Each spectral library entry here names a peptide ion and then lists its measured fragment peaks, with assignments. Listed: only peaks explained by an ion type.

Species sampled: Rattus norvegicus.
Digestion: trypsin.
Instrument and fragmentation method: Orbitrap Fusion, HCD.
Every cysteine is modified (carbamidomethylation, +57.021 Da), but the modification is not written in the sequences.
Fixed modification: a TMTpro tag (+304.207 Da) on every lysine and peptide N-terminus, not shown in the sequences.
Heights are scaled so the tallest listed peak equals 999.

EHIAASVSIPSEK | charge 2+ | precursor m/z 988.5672
223.155: 25 [int HI-CO], 251.150: 50 [int HI], 305.214: 190 [tag ion], 322.187: 24 [int HIA], 406.262: 72 [a1], 434.257: 306 [b1], 448.252: 32 [b6-H2O(2+)], 451.320: 278 [y1], 457.257: 28 [b6(2+)], 541.301: 34 [b8-H2O(2+)]
543.321: 161 [a2], 571.316: 497 [b2], 580.363: 105 [y2], 656.405: 142 [a3], 667.393: 43 [y3], 684.400: 402 [b3], 727.444: 18 [a4], 746.436: 52 [y4-H2O], 755.437: 293 [b4], 764.447: 999 [y4]
826.474: 194 [b5], 877.530: 83 [y5], 895.495: 96 [b6-H2O], 913.504: 98 [b6], 964.561: 135 [y6], 984.580: 36 [a7], 994.564: 127 [b7-H2O], 1012.573: 90 [b7], 1063.632: 21 [y7], 1081.594: 175 [b8-H2O]
1099.605: 162 [b8], 1150.664: 67 [y8], 1184.692: 34 [a9], 1194.679: 167 [b9-H2O], 1212.688: 70 [b9], 1221.702: 41 [y9], 1292.736: 59 [y10], 1405.818: 26 [y11], 1542.874: 27 [y12]
Confidence: 0.99

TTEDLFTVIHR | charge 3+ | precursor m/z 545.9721
120.081: 552 [immonium F], 158.092: 22 [y1-NH3], 173.128: 120 [int TV-CO], 175.119: 306 [y1], 201.123: 82 [int TV], 221.128: 39 [int FT-CO], 223.155: 13 [int IH-CO], 227.066: 31 [int ED-H2O], 231.098: 15 [int TE], 231.113: 43 [int FT-H2O]
245.077: 23 [int ED], 249.123: 36 [int FT], 251.150: 51 [int IH], 262.669: 26 [y4(2+)], 295.151: 125 [y2-NH3], 305.214: 68 [tag ion], 312.178: 156 [y2], 313.193: 22 [y5(2+)], 346.124: 24 [int TED], 350.219: 14 [int VIH]
378.266: 14 [a1], 386.726: 12 [y6(2+)], 406.262: 147 [b1], 408.235: 53 [y3-NH3], 425.262: 283 [y3], 451.267: 20 [int TVIH], 479.315: 16 [a2], 489.299: 93 [b2-H2O], 507.309: 161 [b2], 524.330: 248 [y4]
607.367: 16 [y5-H2O], 608.353: 52 [a3], 625.378: 532 [y5], 636.352: 164 [b3], 733.368: 33 [b4-H2O], 751.378: 999 [b4], 754.435: 47 [y6-H2O], 755.420: 18 [y6-NH3], 772.446: 286 [y6], 836.468: 29 [a5]
846.453: 16 [b5-H2O], 864.463: 260 [b5], 885.529: 43 [y7], 1000.558: 29 [y8], 1011.529: 27 [b6], 1094.568: 20 [b7-H2O]
Confidence: 0.99

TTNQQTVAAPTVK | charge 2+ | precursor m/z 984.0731
181.097: 26 [int PT-H2O], 199.107: 13 [int PT], 243.109: 13 [int NQ], 257.124: 23 [int QQ], 270.145: 16 [int APT], 272.160: 13 [int TVA], 305.214: 152 [tag ion], 378.267: 40 [a1], 406.262: 244 [b1], 451.320: 638 [y1]
472.214: 17 [int TNQQ], 479.315: 28 [a2], 489.298: 27 [b2-H2O], 507.309: 98 [b2], 550.388: 215 [y2], 593.356: 24 [a3], 621.352: 180 [b3], 633.424: 15 [y3-H2O], 651.435: 63 [y3], 721.416: 76 [a4]
730.478: 43 [y4-H2O], 748.488: 999 [y4], 749.410: 215 [b4], 801.514: 17 [y5-H2O], 819.525: 329 [y5], 849.474: 51 [a5], 860.443: 21 [b5-NH3], 877.469: 225 [b5], 890.562: 213 [y6], 950.521: 29 [a6]
960.506: 84 [b6-H2O], 975.069: 31 [precursor-H2O(2+)], 975.562: 74 [precursor-NH3(2+)], 978.516: 280 [b6], 989.630: 69 [y7], 1049.590: 68 [a7], 1059.575: 120 [b7-H2O], 1077.585: 270 [b7], 1090.678: 56 [y8], 1120.630: 17 [a8]
1130.611: 22 [b8-H2O], 1131.594: 51 [b8-NH3], 1148.622: 390 [b8], 1201.644: 17 [b9-H2O], 1201.716: 13 [y9-NH3], 1202.635: 45 [b9-NH3], 1218.737: 18 [y9], 1219.659: 333 [b9], 1329.775: 12 [y10-NH3], 1417.760: 18 [b11]
1516.829: 16 [b12]
Confidence: 0.99

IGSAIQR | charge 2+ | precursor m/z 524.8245
157.108: 49 [y1-H2O], 158.092: 151 [y1-NH3], 175.119: 999 [y1], 286.151: 293 [y2-NH3], 303.177: 116 [y2], 305.214: 307 [tag ion], 329.182: 97 [int GSAI], 390.303: 175 [a1], 399.235: 83 [y3-NH3], 416.261: 37 [y3]
418.298: 367 [b1], 475.320: 37 [b2], 487.299: 53 [y4], 515.820: 40 [precursor-H2O(2+)], 544.342: 59 [b3-H2O], 562.351: 231 [b3], 574.330: 42 [y5], 605.393: 182 [a4], 614.325: 86 [y6-NH3], 615.378: 91 [b4-H2O]
631.352: 215 [y6], 633.388: 758 [b4], 718.478: 67 [a5], 746.472: 282 [b5], 874.535: 34 [b6]
Confidence: 0.99

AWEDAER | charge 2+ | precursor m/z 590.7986
157.108: 16 [y1-H2O], 158.092: 104 [y1-NH3], 159.076: 21 [int DA-CO], 159.092: 105 [immonium W], 173.092: 34 [int AE-CO], 175.119: 748 [y1], 187.071: 24 [int DA], 201.087: 48 [int AE], 227.066: 21 [int ED-H2O], 245.077: 26 [int ED]
287.135: 55 [y2-NH3], 304.162: 50 [y2], 305.214: 94 [tag ion], 316.114: 36 [int EDA], 316.129: 34 [int WE], 348.257: 71 [a1], 358.172: 51 [y3-NH3], 375.199: 999 [y3], 376.251: 230 [b1], 431.156: 65 [int WED]
472.215: 14 [y4-H2O], 473.199: 57 [y4-NH3], 490.225: 208 [y4], 502.193: 34 [int WEDA], 534.335: 16 [a2], 562.331: 103 [b2], 581.792: 16 [precursor-H2O(2+)], 619.268: 37 [y5], 663.378: 21 [a3], 691.373: 80 [b3]
788.321: 23 [y6-NH3], 805.347: 90 [y6], 806.400: 308 [b4], 877.437: 78 [b5], 1006.489: 17 [b6]
Confidence: 0.99